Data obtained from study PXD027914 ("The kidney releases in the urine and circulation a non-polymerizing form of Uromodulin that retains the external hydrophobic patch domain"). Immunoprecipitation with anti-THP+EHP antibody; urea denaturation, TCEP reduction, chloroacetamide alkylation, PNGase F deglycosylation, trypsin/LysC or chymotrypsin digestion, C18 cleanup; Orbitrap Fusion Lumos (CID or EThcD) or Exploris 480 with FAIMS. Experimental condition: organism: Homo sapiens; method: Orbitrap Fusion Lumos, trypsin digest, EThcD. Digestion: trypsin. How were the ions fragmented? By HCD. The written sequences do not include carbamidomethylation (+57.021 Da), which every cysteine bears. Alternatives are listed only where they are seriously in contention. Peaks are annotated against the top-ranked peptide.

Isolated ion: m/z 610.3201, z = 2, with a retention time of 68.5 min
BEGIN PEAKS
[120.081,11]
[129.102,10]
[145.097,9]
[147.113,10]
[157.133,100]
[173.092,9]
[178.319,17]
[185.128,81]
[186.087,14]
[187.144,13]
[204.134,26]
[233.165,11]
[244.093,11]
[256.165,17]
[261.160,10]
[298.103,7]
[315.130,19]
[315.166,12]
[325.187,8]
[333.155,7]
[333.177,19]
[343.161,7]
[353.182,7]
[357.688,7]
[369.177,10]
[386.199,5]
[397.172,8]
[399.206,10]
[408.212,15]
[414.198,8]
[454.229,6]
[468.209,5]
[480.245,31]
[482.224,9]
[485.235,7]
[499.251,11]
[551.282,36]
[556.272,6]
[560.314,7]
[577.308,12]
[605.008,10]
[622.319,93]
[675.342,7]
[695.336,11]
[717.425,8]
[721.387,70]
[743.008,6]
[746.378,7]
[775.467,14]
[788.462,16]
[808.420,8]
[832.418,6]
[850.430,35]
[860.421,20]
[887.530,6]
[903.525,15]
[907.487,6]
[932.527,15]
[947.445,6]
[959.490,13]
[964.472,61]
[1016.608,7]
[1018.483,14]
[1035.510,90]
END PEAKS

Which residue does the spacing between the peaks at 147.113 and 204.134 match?
The observed gap, 57.021, agrees with the residue mass of glycine (G), 57.021.

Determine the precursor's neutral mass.
1218.626 Da = 2 × (m/z − 1.00728).

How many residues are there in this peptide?
The peptide has 12 residues.

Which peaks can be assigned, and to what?
imm. F = 120.08; y1-H2O = 129.10; y1 = 147.11; a2 = 157.13; b2 = 185.13; internal-AN = 186.09; y2 = 204.13; internal-NE = 244.09; b3 = 256.17; internal-ANE = 315.13; y3-H2O = 315.17; y3 = 333.18; internal-NEV = 343.16; b4-NH3 = 353.18; internal-ANEV = 414.20; y4 = 480.25; b5-NH3 = 482.22; b5 = 499.25; y5 = 551.28; y6 = 622.32; y7 = 721.39; y8-H2O = 832.42; y8 = 850.43; y9-NH3 = 947.45; y9 = 964.47; y10-NH3 = 1018.48; y10 = 1035.51

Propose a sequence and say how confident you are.
ALANEVAAFEGK
Probability correct: 99%

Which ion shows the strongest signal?
That peak, m/z 157.133, is a2: the first 2 residues (AL), charge 1+, minus CO.

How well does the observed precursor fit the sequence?
A theoretical m/z of 610.3195 puts the error at +1.0 ppm.